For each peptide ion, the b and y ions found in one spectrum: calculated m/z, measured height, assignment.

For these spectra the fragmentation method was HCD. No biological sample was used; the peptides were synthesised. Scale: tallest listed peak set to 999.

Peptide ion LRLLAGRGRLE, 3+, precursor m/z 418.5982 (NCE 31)
209.126 10 y3^2
237.637 20 y4^2
248.684 10 b4^2
270.192 120 b2
284.202 10 b5^2
315.688 20 y5^2
344.198 50 y6^2
379.717 160 y7^2
383.277 130 b3
390.764 210 b7^2
417.246 90 y3
436.259 310 y8^2
474.267 370 y4
492.801 999 y9^2
496.361 220 b4
567.398 80 b5
624.419 70 b6

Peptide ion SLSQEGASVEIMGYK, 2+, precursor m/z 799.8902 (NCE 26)
147.113 60 y1
201.123 270 b2
288.155 80 b3
310.176 40 y2
367.198 190 y3
416.214 80 b4
498.238 210 y4
545.257 180 b5
592.287 10 y11^2
602.278 30 b6
611.322 120 y5
656.316 130 y12^2
673.315 80 b7
699.832 260 y13^2
740.365 270 y6
760.347 30 b8
839.433 190 y7
859.416 10 b9
926.465 549 y8
988.458 10 b10
997.502 210 y9
1054.524 999 y10
1101.542 20 b11
1183.566 559 y11
1311.625 60 y12
1398.657 150 y13

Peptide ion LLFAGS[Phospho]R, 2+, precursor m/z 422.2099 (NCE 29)
175.119 280 y1
227.175 999 b2
309.126 120 y5^2
470.176 310 y4
617.244 759 y5
730.328 230 y6

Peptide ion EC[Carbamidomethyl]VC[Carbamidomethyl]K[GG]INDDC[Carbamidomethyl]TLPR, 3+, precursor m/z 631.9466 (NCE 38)
175.119 290 y1
272.172 919 y2
290.081 320 b2
385.256 340 y3
389.149 40 b3
486.303 599 y4
646.334 949 y5
761.361 729 y6
791.317 40 b5
876.388 579 y7
990.431 999 y8
1103.515 539 y9
1345.653 80 y10

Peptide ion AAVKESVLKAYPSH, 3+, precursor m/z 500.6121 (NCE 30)
143.081 220 b2
156.077 539 y1
242.150 80 b3
243.109 180 y2
340.162 609 y3
351.682 150 y6^2
408.224 70 y7^2
499.306 120 b10^2
501.274 999 y9^2
503.225 240 y4
565.796 140 y10^2
574.262 330 y5
580.837 40 b11^2
586.320 70 b6
629.364 20 b12^2
629.843 380 y11^2
672.880 60 b13^2
679.377 200 y12^2
685.388 220 b7
702.357 190 y6
714.896 30 y13^2
798.472 150 b8
815.441 70 y7
1130.584 30 y10

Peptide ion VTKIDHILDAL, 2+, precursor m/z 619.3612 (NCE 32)
132.102 330 y1
201.123 370 b2
203.139 440 y2
318.166 110 y3
329.218 50 b3
347.698 220 b6^2
404.240 230 b7^2
431.250 80 y4
442.302 100 b4
460.782 100 b8^2
518.295 999 b9^2
519.303 140 y9^2
544.334 30 y5
553.814 290 b10^2
557.329 90 b5
569.827 190 y10^2
681.393 110 y6
694.388 500 b6
796.420 90 y7
807.472 400 b7
909.504 130 y8
920.556 220 b8
1035.583 180 b9
1037.599 230 y9
1106.620 150 b10
1138.647 90 y10

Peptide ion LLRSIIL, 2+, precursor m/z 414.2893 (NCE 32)
132.102 320 y1
227.175 20 b2
235.658 20 b4^2
245.186 60 y2
383.277 70 b3
470.309 250 b4
583.393 999 b5
601.403 70 y5
696.477 350 b6
714.487 60 y6

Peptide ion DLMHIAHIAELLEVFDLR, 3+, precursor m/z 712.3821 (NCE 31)
175.119 230 y1
229.118 200 b2
288.203 679 y2
403.230 100 y3
409.703 370 b7^2
466.245 180 b8^2
497.218 90 b4
501.763 280 b9^2
550.298 220 y4
566.284 999 b10^2
610.302 110 b5
622.826 410 b11^2
649.367 340 y5
681.339 230 b6
743.890 100 b13^2
778.409 739 y6
818.398 380 b7
888.494 40 y15^2
891.493 460 y7
931.482 50 b8
1002.519 40 b9
1004.578 240 y8
1131.562 120 b10
1133.620 180 y9
1204.657 250 y10
1244.646 50 b11
1317.741 40 y11